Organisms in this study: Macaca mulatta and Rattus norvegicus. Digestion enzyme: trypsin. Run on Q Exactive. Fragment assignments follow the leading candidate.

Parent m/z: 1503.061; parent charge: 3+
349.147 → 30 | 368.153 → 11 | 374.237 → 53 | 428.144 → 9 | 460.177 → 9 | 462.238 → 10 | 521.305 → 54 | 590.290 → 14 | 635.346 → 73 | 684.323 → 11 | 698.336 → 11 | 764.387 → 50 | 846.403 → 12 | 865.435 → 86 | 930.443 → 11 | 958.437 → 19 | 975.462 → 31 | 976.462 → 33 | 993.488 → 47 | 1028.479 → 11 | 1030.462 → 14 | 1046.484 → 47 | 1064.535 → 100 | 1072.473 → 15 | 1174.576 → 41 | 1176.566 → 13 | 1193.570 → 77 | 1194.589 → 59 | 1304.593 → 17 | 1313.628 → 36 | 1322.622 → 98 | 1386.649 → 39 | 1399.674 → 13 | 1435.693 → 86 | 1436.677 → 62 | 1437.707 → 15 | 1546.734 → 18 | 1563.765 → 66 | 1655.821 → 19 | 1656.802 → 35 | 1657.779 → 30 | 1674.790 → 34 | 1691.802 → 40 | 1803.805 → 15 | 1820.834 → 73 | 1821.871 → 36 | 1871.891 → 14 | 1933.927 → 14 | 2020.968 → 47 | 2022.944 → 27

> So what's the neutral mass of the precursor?
Mass (neutral) 4506.161 Da, computed as (m/z − 1.00728) × 3.

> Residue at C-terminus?
K = lysine.

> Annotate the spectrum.
349.147 [b3+], 374.237 [y3+], 462.238 [b4+], 521.305 [y4+], 590.290 [b5+], 635.346 [y5+], 764.387 [y6+], 846.403 [b7+], 865.435 [y7+], 975.462 [b8+], 976.462 [y8-NH3+], 993.488 [y8+], 1028.479 [b9-H2O+], 1046.484 [b9+], 1064.535 [y9+], 1174.576 [b10+], 1193.570 [y10+], 1304.593 [y11-H2O+], 1322.622 [y11+], 1386.649 [b12+], 1399.674 [b26-H2O++], 1435.693 [y12+], 1546.734 [y13-NH3+], 1563.765 [y13+], 1655.821 [b15+], 1657.779 [b30++], 1674.790 [y14-NH3+], 1691.802 [y14+], 1803.805 [y15-NH3+], 1820.834 [y15+], 1821.871 [b33++], 1871.891 [b17+], 1933.927 [y16+], 2020.968 [y17+]

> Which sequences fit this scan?
YQGLQQQEAKPDGLVTDSSAELQSLEQQLEEAQTENFNIK
Assignment confidence: 99%